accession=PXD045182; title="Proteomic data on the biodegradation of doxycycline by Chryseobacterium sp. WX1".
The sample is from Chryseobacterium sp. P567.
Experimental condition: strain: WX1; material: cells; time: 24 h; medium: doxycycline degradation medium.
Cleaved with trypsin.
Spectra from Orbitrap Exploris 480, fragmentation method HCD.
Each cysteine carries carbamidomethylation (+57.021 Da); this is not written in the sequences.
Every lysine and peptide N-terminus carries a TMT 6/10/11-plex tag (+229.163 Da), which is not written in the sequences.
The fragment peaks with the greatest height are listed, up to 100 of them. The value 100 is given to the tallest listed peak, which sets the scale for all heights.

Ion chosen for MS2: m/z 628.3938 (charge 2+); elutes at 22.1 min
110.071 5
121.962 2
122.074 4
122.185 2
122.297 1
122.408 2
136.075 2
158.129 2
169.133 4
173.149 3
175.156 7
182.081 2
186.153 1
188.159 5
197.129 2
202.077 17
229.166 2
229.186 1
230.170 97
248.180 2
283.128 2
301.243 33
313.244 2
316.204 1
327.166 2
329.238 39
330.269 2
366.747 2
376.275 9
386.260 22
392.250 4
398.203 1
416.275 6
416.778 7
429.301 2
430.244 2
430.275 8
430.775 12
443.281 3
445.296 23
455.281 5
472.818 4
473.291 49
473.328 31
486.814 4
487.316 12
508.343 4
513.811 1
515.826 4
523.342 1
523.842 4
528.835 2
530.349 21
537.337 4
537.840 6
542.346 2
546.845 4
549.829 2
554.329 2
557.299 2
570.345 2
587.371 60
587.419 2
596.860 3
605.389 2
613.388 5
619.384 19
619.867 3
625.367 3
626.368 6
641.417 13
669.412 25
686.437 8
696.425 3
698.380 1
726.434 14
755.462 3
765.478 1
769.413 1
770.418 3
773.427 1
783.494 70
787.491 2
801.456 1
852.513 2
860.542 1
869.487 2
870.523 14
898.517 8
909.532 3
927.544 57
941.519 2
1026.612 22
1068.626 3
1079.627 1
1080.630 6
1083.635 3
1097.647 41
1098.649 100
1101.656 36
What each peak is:
376.275 y1
473.328 y2
530.349 y3
587.371 y4
686.437 y5
783.494 y6
392.250 y6++
870.523 y7
927.544 y8
329.238 b1
386.260 b2
473.291 b3
570.345 b4
669.412 b5
726.434 b6
852.513 y7-H2O
909.532 y8-H2O
455.281 b3-H2O
301.243 a1
445.296 a3
542.346 a4
641.417 a5
619.384 prec-H2O++
169.133 int PV-CO
197.129 int PV
230.170 cleaved tag
Proposed sequence: VGSPVGGPK
Chance of being right: 99%
Next best: none found
Precursor error: +2.3 ppm
Cleavages seen: 8 of 8
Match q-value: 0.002
Precursor neutral mass: 1254.773 Da
Order not fixed by the main ion series: none